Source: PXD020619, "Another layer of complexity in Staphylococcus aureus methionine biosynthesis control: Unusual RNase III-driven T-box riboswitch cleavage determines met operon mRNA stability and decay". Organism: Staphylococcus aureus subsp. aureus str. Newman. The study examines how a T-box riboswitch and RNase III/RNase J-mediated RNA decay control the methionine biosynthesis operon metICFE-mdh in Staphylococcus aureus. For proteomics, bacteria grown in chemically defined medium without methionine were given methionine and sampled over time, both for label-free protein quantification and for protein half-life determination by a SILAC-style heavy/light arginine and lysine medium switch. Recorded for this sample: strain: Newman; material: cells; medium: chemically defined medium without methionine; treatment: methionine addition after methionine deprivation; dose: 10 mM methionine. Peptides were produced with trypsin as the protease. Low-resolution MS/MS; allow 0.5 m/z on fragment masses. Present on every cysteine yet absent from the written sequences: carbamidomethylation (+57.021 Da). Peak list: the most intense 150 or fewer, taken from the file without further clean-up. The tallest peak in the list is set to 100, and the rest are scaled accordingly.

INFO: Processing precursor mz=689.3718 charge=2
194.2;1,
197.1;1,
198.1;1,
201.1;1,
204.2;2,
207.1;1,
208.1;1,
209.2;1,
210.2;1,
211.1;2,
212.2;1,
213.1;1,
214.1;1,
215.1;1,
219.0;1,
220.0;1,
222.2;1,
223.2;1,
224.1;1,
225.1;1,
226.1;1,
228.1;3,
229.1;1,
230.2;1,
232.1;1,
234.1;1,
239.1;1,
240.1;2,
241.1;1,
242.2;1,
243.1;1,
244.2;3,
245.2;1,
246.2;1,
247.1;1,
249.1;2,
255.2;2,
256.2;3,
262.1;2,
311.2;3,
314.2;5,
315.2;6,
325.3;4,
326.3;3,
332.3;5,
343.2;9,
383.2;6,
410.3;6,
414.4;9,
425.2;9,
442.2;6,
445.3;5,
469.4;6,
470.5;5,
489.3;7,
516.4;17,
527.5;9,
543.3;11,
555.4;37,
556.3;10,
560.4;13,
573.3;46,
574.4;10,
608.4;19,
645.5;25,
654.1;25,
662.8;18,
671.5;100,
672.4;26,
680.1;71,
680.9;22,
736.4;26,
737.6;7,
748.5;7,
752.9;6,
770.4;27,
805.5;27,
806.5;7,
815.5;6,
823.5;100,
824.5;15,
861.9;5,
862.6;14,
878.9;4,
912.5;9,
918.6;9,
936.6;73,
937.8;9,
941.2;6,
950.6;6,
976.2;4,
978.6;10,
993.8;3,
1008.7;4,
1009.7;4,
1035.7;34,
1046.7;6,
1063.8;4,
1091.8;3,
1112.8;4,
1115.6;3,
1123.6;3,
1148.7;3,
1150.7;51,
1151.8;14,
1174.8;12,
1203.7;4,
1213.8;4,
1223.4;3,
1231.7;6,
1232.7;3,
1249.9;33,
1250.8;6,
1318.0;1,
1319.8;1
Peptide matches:
* KVDVISYGPSQGK: 0.99
PTMs: none
Molecular formula: C61H100N16O20
Mass error: -0.7 ppm
Explained intensity: 59%
Cleavages seen: 10 of 12
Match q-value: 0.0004
Species: Staphylococcus aureus
Measured neutral mass: 1376.729 Da
Matched peaks: 228.1 is b_2, 314.2 is y_3-H2O, 325.3 is b_3-H2O, 332.3 is y_3, 343.2 is b_3, 414.4 is a_4, 425.2 is b_4-NH3, 442.2 is b_4, 516.4 is y_5, 527.5 is a_5, 555.4 is b_5, 556.3 is b_5 M+1, 573.3 is y_6, 574.4 is y_6 M+1, 680.1 is precursor-H2O++, 736.4 is y_7, 805.5 is b_7, 823.5 is y_8, 824.5 is y_8 M+1, 862.6 is b_8, 918.6 is y_9-H2O, 936.6 is y_9, 937.8 is y_9 M+1, 1035.7 is y_10, 1046.7 is b_10, 1150.7 is y_11, 1151.8 is y_11 M+1, 1174.8 is b_11, 1203.7 is a_12, 1213.8 is b_12-H2O, 1249.9 is y_12, 1250.8 is y_12 M+1